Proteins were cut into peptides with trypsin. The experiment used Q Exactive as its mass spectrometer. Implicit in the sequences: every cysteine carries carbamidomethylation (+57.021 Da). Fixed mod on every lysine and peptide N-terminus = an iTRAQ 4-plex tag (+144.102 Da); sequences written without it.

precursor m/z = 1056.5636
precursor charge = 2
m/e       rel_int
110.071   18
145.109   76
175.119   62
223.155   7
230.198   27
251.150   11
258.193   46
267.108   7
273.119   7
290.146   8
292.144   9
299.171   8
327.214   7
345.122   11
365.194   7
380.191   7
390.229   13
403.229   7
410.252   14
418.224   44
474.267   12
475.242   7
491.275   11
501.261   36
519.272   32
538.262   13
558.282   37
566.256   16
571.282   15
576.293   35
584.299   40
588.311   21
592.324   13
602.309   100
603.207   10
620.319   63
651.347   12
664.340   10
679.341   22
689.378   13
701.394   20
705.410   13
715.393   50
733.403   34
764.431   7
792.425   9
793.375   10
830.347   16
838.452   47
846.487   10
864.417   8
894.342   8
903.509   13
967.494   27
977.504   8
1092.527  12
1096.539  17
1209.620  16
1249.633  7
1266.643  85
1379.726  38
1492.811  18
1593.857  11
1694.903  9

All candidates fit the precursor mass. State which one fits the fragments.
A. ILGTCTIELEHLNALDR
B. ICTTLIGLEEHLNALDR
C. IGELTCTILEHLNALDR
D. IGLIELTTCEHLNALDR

The answer is ICTTLIGLEEHLNALDR, option B. The matched b and y ions number 12 for A, 22 for B, 9 for C and 9 for D.

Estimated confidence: almost certain, 99%
Ions assigned:
- b4-H2O, 602.31
- y11, 1266.64
- whole tag, 145.11
- b4, 620.32
- y1, 175.12
- b5-H2O, 715.39
- y7, 838.45
- b1, 258.19
- b2, 418.22
- y12, 1379.73
- b3-H2O, 501.26
- b5, 733.40
- b3, 519.27
- a1, 230.20
- y8, 967.49
- y5, 588.31
- y6, 701.39
- immonium H, 110.07
- y13, 1492.81
- y9, 1096.54
- y10, 1209.62
- y5-NH3, 571.28
- a2, 390.23
- a5, 705.41
- a4, 592.32
- b7, 903.51
- y4, 474.27
- a3, 491.28
- y14, 1593.86
- HL internal, 251.15
- b6, 846.49
- y15, 1694.90
- LNA internal, 299.17
- y2, 290.15
- y3, 403.23
- y2-NH3, 273.12
- EH internal, 267.11
- y8-H2O^2, 475.24
- HL-CO internal, 223.16
- EHL internal, 380.19
- HLN internal, 365.19